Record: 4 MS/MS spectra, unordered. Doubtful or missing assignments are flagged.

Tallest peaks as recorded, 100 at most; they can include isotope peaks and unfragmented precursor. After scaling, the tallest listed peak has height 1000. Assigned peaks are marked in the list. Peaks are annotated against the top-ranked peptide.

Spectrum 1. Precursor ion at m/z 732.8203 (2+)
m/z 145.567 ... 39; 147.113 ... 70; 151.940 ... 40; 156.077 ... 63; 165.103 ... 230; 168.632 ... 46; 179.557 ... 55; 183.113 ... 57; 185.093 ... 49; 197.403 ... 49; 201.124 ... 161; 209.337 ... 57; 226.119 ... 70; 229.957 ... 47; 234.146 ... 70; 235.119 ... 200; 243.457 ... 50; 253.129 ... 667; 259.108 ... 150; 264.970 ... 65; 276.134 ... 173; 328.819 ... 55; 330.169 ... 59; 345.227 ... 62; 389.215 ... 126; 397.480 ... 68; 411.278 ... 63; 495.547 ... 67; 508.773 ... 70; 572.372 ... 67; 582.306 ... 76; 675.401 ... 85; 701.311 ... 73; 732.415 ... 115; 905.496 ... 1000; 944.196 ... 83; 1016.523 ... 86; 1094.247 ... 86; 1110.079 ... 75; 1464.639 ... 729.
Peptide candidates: none found

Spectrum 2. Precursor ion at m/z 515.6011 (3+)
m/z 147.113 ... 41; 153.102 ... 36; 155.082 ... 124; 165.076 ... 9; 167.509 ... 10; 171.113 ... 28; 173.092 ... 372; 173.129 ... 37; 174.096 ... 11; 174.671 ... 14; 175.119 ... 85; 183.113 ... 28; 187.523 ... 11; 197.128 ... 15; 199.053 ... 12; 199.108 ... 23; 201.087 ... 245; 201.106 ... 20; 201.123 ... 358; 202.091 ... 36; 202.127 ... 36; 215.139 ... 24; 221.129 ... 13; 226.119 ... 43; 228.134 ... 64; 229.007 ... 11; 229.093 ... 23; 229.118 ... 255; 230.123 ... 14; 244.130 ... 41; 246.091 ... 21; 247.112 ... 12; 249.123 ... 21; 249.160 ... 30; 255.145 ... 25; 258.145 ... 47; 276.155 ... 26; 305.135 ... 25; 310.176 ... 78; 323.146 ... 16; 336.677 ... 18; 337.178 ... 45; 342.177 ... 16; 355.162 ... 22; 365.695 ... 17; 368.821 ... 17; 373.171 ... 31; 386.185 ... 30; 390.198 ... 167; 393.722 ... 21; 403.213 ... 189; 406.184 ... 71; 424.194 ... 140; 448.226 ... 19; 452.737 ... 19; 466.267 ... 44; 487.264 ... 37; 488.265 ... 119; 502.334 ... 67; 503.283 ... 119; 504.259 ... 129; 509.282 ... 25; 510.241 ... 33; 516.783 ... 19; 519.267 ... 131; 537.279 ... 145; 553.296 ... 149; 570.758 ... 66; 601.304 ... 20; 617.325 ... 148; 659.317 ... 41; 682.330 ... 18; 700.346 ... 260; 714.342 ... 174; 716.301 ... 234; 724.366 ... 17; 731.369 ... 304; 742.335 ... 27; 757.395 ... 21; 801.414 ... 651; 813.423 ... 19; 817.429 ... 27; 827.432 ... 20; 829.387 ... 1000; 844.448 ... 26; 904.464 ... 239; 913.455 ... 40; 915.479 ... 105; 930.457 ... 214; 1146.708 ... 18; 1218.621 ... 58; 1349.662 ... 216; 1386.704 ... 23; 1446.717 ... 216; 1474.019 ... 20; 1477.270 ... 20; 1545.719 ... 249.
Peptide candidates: unassigned

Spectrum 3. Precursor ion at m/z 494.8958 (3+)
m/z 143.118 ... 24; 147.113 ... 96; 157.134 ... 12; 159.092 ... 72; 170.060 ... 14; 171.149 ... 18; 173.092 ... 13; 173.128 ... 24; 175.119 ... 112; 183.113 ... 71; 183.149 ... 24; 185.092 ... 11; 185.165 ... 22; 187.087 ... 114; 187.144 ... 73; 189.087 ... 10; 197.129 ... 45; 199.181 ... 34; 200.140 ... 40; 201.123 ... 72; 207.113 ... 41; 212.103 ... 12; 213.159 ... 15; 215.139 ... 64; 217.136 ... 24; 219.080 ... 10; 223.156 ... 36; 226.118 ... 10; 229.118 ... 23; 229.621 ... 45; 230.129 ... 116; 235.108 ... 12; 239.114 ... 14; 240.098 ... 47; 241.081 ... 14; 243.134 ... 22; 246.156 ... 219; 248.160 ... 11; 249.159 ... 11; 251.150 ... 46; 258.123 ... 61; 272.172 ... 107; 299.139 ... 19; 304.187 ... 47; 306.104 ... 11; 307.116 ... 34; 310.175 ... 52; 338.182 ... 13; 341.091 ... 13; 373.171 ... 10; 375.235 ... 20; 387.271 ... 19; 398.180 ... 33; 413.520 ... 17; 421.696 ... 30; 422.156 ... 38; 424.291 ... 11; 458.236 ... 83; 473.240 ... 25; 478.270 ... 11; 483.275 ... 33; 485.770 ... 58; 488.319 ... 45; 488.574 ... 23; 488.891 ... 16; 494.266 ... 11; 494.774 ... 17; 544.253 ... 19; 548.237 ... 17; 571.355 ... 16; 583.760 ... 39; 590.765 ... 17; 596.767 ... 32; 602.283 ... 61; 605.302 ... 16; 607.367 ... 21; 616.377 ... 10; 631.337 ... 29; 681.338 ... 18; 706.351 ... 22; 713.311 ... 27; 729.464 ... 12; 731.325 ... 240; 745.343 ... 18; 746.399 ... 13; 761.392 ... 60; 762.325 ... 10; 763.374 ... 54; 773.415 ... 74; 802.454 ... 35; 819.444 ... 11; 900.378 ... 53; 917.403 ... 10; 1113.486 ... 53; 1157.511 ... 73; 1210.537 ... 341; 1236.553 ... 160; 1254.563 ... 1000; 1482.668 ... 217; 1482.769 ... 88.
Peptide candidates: unassigned

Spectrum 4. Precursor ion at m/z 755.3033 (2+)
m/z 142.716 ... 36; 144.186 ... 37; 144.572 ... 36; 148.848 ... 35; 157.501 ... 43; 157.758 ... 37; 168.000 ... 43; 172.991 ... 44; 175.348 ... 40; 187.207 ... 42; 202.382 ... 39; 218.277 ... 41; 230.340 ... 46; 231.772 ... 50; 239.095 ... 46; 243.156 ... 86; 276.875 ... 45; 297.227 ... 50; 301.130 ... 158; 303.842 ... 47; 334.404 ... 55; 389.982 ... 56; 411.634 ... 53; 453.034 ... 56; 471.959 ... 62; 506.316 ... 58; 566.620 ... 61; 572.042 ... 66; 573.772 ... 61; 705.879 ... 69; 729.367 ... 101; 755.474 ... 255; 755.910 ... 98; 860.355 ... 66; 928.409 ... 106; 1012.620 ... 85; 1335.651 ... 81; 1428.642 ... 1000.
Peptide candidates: unknown

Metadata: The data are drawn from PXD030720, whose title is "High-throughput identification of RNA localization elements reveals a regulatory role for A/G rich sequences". The specimen is from Mus musculus. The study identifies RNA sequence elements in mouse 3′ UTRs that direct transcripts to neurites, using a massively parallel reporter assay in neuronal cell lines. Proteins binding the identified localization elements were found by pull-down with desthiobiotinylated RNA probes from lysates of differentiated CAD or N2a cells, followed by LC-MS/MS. Protease: trypsin. The spectra were recorded on Q Exactive HF. Fragments with a clear isotope pattern were recalculated as singly charged ions.